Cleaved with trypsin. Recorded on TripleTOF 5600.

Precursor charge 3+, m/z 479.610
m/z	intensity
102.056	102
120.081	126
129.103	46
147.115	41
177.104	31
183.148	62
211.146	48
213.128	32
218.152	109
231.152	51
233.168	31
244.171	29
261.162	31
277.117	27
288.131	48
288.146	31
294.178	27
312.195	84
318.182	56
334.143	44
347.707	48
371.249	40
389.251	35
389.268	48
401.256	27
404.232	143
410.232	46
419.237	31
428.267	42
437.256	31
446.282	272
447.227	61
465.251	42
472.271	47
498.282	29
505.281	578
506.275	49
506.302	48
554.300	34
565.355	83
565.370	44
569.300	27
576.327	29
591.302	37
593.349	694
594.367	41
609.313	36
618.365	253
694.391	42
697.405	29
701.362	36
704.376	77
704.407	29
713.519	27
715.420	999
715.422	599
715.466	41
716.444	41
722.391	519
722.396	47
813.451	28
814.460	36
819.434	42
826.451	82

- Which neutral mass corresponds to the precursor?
  (m/z − 1.00728) × 3 = 1435.808 Da.

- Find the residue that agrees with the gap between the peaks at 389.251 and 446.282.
  It works out to 57.031, which fits glycine (G) (residue mass 57.021).

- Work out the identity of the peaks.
  m/z 147.115: y1
m/z 218.152: y2
m/z 404.232: y3
m/z 505.281: y4
m/z 618.365: y5
m/z 715.420: y6
m/z 389.251: b3
m/z 446.282: b4
m/z 593.349: b5
m/z 722.391: b6
m/z 819.434: b7
m/z 410.232: b7(2+)
m/z 129.103: y1-H2O
m/z 697.405: y6-H2O
m/z 826.451: y7-H2O
m/z 371.249: b3-H2O
m/z 428.267: b4-H2O
m/z 576.327: b5-NH3
m/z 704.376: b6-H2O
m/z 565.355: a5
m/z 211.146: PI internal
m/z 233.168: FL-CO internal
m/z 261.162: FL internal
m/z 312.195: PIT internal
m/z 318.182: FLG internal
m/z 334.143: GFE internal
m/z 447.227: LGFE internal
m/z 465.251: FLGF internal
m/z 102.056: Imm-E
m/z 120.081: Imm-F

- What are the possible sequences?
  KFLGFEPITWAK, probability 99%

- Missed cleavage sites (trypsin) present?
  Total missed: 1 (after K1).

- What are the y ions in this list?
  y1, y2, y3, y4, y5 and y6.

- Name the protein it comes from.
  ADP,ATP carrier protein (CHLRE_08g358526v5, A8JID6), residues 79 to 90.